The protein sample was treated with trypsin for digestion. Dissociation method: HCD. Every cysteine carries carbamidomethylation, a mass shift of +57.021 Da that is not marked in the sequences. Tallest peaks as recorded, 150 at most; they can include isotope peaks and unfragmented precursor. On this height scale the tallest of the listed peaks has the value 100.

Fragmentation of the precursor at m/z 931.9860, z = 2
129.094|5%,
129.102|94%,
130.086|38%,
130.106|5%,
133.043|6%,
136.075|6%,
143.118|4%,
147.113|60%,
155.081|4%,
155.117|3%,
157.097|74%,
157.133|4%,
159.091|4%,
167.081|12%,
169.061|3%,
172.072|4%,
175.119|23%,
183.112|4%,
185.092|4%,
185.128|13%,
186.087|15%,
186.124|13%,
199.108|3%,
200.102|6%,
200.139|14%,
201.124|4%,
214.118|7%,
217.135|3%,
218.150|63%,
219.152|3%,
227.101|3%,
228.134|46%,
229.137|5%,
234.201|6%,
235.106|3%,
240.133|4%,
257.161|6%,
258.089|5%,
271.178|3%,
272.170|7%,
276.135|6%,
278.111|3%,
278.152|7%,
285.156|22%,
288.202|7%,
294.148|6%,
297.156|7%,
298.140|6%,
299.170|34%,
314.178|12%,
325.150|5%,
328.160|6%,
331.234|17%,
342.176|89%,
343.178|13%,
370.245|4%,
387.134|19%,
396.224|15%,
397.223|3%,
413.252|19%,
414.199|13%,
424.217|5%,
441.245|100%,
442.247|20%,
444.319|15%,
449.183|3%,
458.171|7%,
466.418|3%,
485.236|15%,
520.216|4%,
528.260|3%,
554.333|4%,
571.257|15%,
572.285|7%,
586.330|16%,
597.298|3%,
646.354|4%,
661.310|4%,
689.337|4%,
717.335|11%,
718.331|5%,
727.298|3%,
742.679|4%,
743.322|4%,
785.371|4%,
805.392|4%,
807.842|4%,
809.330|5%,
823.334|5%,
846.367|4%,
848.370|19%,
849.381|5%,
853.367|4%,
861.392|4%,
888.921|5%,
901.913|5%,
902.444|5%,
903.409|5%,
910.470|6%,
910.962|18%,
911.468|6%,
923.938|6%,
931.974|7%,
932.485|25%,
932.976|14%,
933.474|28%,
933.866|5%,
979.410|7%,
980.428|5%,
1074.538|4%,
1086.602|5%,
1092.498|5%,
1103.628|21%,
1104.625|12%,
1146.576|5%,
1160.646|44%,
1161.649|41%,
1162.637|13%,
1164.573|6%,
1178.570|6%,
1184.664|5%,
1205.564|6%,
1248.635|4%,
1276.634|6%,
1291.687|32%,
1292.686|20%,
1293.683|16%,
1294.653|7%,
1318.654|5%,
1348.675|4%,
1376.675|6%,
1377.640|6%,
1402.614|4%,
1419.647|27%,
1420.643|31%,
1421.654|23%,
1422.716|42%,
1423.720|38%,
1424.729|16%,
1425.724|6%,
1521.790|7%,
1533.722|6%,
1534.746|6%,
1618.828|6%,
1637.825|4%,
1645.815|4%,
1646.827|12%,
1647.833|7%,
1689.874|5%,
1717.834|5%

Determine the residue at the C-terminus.
The residue is lysine (K).

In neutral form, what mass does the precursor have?
It comes to 1861.957 Da, via (m/z − 1.00728) × 2.

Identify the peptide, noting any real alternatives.
(carb)-LANVMMGPYRQDLLAK - 0.99

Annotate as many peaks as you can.
129.102 a1+
130.086 y1-NH3+
130.106 a1+ M+1
136.075 immonium Y
147.113 y1+
155.081 internal GP
157.097 b1+
157.133 internal LA-CO
185.128 internal LA
186.087 internal AN
186.124 internal NV-CO
200.139 a2+
201.124 y2-NH3+
214.118 internal NV
218.150 y2+
219.152 y2+ M+1
228.134 b2+
229.137 b2+ M+1
285.156 internal ANV
325.150 b3-NH3+
331.234 y3+
342.176 b3+
343.178 b3+ M+1
413.252 a4+
424.217 b4-NH3+
441.245 b4+
442.247 b4+ M+1
444.319 y4+
449.183 internal MGPY
572.285 b5+
743.322 b7-NH3+
1086.602 y9-NH3+
1103.628 y9+
1104.625 y9+ M+1
1160.646 y10+
1161.649 y10+ M+1
1291.687 y11+
1292.686 y11+ M+1
1293.683 y11+ M+2
1402.614 b12-NH3+
1419.647 b12+
1420.643 b12+ M+1
1421.654 b12+ M+2
1422.716 y12+
1423.720 y12+ M+1
1424.729 y12+ M+2
1425.724 y12+ M+3
1521.790 y13+
1645.815 b14+

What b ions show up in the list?
b1, b2, b3, b4, b5, b12 and b14.

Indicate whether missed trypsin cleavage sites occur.
1, namely after R10.

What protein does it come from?
Vinculin (VCL, P18206), residues 529 to 544.

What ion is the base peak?
m/z 441.245 is identified as b4+, representing the first 4 residues (LANV), charge 1+.